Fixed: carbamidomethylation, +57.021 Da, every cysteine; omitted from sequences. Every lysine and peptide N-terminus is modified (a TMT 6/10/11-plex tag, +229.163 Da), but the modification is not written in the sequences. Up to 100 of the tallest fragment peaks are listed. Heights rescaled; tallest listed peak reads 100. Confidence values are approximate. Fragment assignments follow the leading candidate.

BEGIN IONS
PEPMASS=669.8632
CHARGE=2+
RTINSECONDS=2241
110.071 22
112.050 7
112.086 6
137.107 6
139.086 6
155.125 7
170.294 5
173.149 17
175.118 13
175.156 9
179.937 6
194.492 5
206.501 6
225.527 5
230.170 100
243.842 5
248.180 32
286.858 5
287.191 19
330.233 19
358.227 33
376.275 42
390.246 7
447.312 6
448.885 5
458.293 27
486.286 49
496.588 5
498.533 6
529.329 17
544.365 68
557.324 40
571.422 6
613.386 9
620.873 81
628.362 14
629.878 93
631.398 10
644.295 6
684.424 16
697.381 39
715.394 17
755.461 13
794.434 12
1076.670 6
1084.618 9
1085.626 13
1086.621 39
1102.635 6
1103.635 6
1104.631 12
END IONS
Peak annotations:
ion	m/z
intact tag	230.170
p-98^2	620.873
y3	544.365
b3	486.286
y1	376.275
b4	557.324
b6-98	697.381
b2	358.227
a3	458.293
b1	287.191
a2	330.233
a4	529.329
y5-98	684.424
b5	628.362
y6-98	755.461
b7-98	794.434
y4-98	613.386
y2	447.312
Putative peptide: GAQAAS[Phospho]PAK (0.99)
PTMs: phosphorylation on S6 | Molecular formula: C49[13C]8H98N13[15N]2O19P | Calculated monoisotopic mass: 1337.7110 Da | Precursor error: +0.6 ppm | Explained intensity: 60% | Cleavages seen: 8 of 8 | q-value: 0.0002 | Protein match: Tyrosine-protein phosphatase non-receptor type 1 (PTPN1, P18031) | Position in protein: 381-389 | Taxon: Homo sapiens | Order not shown by the fragments: none

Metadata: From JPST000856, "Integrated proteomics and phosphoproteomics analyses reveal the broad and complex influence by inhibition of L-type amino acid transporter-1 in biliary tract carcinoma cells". Sample source (organism): Homo sapiens. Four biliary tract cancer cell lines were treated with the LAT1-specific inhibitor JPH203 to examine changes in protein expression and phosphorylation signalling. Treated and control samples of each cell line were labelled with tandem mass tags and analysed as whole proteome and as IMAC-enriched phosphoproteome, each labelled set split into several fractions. The sample: strain: HuCCT1; material: biliary tract cancer cells; extract: IMAC phosphopeptide enrichment. Protease: trypsin. Instrument = Q Exactive.